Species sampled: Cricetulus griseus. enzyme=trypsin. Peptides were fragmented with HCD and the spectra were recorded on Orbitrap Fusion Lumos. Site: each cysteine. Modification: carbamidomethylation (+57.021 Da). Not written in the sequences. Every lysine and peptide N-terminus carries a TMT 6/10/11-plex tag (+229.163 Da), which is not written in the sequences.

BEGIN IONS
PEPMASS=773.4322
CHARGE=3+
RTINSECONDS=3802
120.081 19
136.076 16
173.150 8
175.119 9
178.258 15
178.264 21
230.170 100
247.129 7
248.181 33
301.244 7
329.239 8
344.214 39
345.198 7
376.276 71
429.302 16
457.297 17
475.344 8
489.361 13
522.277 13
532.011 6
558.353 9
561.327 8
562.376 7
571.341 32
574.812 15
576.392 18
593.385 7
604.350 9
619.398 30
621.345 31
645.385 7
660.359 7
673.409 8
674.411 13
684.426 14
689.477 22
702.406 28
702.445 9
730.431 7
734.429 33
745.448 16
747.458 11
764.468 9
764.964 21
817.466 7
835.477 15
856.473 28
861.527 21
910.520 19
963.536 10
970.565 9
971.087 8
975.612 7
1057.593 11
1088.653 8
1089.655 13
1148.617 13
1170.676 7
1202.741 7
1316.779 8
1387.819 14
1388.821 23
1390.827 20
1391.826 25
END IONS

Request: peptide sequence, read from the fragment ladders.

The precursor at m/z 773.4322, charge 3+, has a neutral mass of 2317.275 Da.

The y-ion series, read from the C-terminus, with a start of 19.018 (water plus a proton):
y1 376.276: +357.258 = K(+229.16)
y2 475.344: +99.068 = V
y3 562.376: +87.032 = S
y4 619.398: +57.022 = G
y5 747.458: +128.060 = Q
y6 910.520: +163.062 = Y
y8 1170.676: +260.156 = a gap, perhaps F + L/I
Mass difference, last y ion to MH+: 1147.61 = an unread stretch

b series, read from the N-terminus, starting from a proton (1.007):
b2 522.277: +521.270 = a gap, perhaps E + Y, after taking off the terminal +229.16
b3 621.345: +99.068 = V
b4 734.429: +113.084 = L/I
b5 835.477: +101.048 = T
b6 963.536: +128.059 = Q
b8 1148.617: +185.081 = a gap, perhaps A + N, or G + Q

Putting the steps together: {521.270}VLTQ{185.081}{260.156}YQGSVK. This is not a full sequence. L stands for leucine or isoleucine, which have the same mass.

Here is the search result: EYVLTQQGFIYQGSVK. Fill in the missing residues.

Gap 521.270 -> (+229.16)-EY (521.269)
Gap 185.081 -> QG (185.080)
Gap 260.156 -> FI (260.152)
The whole peptide comes to 2317.272 Da, against 2317.275 measured.

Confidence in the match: firm
Identified fragments:
376.28,y1
475.34,y2
562.38,y3
619.40,y4
747.46,y5
910.52,y6
1170.68,y8
522.28,b2
621.35,b3
734.43,b4
835.48,b5
963.54,b6
1148.62,b8
730.43,y5-NH3
817.47,b5-H2O
120.08,imm F
136.08,imm Y
230.17,intact tag
Looks chimeric with: NINIGDISIK (2+), giving b2 457.30, y2 489.36, b3 571.34, y3 576.39, b4 684.43, y4 689.48, b6 856.47, y6 861.53, y8 1088.65